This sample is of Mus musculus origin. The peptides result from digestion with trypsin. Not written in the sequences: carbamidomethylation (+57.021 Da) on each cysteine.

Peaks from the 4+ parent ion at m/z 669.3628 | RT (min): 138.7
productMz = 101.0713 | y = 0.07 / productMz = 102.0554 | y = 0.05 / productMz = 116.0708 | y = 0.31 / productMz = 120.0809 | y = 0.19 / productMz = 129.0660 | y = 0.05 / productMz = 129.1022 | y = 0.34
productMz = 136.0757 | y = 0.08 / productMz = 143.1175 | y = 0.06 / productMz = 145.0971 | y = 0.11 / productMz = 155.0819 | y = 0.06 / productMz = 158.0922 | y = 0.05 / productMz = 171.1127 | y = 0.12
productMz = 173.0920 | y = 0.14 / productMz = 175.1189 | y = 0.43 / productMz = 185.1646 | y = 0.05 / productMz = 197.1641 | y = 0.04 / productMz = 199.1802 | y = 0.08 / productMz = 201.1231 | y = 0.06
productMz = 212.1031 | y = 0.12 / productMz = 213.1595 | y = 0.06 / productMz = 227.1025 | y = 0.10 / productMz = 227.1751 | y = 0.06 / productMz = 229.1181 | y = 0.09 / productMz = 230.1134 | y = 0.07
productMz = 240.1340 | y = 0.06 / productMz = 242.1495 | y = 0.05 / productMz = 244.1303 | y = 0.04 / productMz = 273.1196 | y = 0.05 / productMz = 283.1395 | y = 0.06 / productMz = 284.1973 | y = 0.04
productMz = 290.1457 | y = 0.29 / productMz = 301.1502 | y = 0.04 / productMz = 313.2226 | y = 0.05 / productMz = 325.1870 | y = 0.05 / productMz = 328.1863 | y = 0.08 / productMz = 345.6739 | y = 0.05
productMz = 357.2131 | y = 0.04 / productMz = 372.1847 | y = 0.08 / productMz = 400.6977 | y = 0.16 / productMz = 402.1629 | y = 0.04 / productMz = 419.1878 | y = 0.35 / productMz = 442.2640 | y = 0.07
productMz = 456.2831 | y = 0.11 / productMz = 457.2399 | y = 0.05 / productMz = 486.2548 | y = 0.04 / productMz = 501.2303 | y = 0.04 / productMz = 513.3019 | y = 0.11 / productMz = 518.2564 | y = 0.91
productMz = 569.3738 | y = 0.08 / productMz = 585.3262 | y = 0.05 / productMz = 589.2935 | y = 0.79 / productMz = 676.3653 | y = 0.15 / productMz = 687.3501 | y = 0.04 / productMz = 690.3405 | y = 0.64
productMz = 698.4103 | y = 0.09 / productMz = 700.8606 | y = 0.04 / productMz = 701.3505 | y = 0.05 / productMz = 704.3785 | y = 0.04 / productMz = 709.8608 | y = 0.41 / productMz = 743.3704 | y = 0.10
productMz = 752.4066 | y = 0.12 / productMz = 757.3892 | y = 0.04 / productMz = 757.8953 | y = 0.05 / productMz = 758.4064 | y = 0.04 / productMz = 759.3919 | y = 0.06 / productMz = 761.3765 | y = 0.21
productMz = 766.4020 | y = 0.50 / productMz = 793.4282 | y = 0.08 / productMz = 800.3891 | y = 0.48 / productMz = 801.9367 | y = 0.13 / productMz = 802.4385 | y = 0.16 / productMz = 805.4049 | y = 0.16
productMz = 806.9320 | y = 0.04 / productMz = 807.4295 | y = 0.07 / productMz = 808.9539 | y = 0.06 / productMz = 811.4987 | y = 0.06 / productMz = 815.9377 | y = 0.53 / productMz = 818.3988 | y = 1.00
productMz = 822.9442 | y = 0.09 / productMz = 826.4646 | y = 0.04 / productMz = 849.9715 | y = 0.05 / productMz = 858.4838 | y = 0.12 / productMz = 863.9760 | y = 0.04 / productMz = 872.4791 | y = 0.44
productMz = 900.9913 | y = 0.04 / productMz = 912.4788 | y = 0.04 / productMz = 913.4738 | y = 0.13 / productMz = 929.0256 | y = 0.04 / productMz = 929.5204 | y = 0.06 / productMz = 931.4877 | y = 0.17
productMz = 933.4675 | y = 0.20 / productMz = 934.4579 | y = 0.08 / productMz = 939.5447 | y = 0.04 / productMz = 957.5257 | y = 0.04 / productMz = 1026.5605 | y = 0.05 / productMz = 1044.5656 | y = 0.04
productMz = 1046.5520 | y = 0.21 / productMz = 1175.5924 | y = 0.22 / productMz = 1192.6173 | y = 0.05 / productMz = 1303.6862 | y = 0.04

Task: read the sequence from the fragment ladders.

Charge 4+ and m/z 669.3628 put the neutral mass of the precursor at 2673.422 Da.

Here is the y series, read from the C-terminus and starting from water plus a proton (19.018):
y1 175.1189: +156.1011 = R
y2 290.1457: +115.0268 = D
y3 419.1878: +129.0421 = E
y4 518.2564: +99.0686 = V
y5 589.2935: +71.0371 = A
y6 690.3405: +101.0470 = T
y7 761.3765: +71.0360 = A
y8 818.3988: +57.0223 = G
y9 931.4877: +113.0889 = L/I
y10 1044.5656: +113.0779 = L/I
From the final y ion to the whole peptide (MH+): 1629.86 = a stretch of undetermined residues

Take a proton (1.007) as the start and read the b series from the N-terminus:
b 313.2226: +312.2153 = a gap consistent with R + R
b 442.2640: +129.0414 = E
b 513.3019: +71.0379 = A
b 676.3653: +163.0634 = Y
b 805.4049: +129.0396 = E
b 933.4675: +128.0626 = Q
b 1046.5520: +113.0845 = L/I
b 1175.5924: +129.0404 = E
b 1303.6862: +128.0938 = K

Given the precursor mass, the b ion at 1303.6862 and the y ion at 1044.5656 break bonds that are 327.18 apart: a stretch of undetermined residues

So far the sequence reads [gap 312.2153]EAYEQLEK[gap 327.18]LLGATAVEDR, with masses in place of the unread parts. Leu and Ile weigh the same, so both are written L.

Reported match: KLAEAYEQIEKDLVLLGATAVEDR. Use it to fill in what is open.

312.2153: KLA, 312.216 by calculation
327.18: DLV, 327.179 by calculation
Whole peptide: calculated 2673.423 Da, measured 2673.422.

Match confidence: very high, 99%
Identified fragments:
| m/z | ion |
|---|---|
| 101.0713 | imm(Q) |
| 102.0554 | imm(E) |
| 129.0660 | GA internal |
| 136.0757 | imm(Y) |
| 143.1175 | LG-CO internal |
| 145.0971 | AT-CO internal |
| 155.0819 | AT-H2O internal |
| 158.0922 | y1-NH3 |
| 171.1127 | LG internal |
| 173.0920 | AT internal |
| 175.1189 | y1 |
| 185.1646 | LV-CO internal |
| 199.1802 | LL-CO internal |
| 201.1231 | DL-CO internal |
| 212.1031 | GAT-H2O internal |
| 213.1595 | LV internal |
| 227.1751 | LL internal |
| 229.1181 | DL internal |
| 230.1134 | GAT internal |
| 242.1495 | QI internal |
| 244.1303 | KD internal |
| 273.1196 | y2-NH3 |
| 284.1973 | LLG internal |
| 290.1457 | y2 |
| 301.1502 | GATA internal |
| 313.2226 | b3 |
| 328.1863 | DLV internal |
| 345.6739 | y6(2+) |
| 357.2131 | KDL internal |
| 372.1847 | y7-H2O(2+) |
| 400.6977 | y8-H2O(2+) |
| 402.1629 | y3-NH3 |
| 419.1878 | y3 |
| 442.2640 | b4 |
| 456.2831 | KDLV internal |
| 457.2399 | y9-H2O(2+) |
| 486.2548 | IEKD internal |
| 501.2303 | y4-NH3 |
| 513.3019 | b5 |
| 518.2564 | y4 |
| 589.2935 | y5 |
| 676.3653 | b6 |
| 690.3405 | y6 |
| 700.8606 | b12-H2O(2+) |
| 701.3505 | b12-NH3(2+) |
| 709.8608 | b12(2+) |
| 743.3704 | y7-H2O |
| 757.8953 | b13-NH3(2+) |
| 761.3765 | y7 |
| 766.4020 | b13(2+) |
| 800.3891 | y8-H2O |
| 805.4049 | b7 |
| 806.9320 | b14-H2O(2+) |
| 807.4295 | b14-NH3(2+) |
| 815.9377 | b14(2+) |
| 818.3988 | y8 |
| 872.4791 | b15(2+) |
| 913.4738 | y9-H2O |
| 929.0256 | b16(2+) |
| 929.5204 | b16(2+)+i |
| 931.4877 | y9 |
| 933.4675 | b8 |
| 957.5257 | b17(2+) |
| 1026.5605 | y10-H2O |
| 1044.5656 | y10 |
| 1046.5520 | b9 |
| 1175.5924 | b10 |
| 1303.6862 | b11 |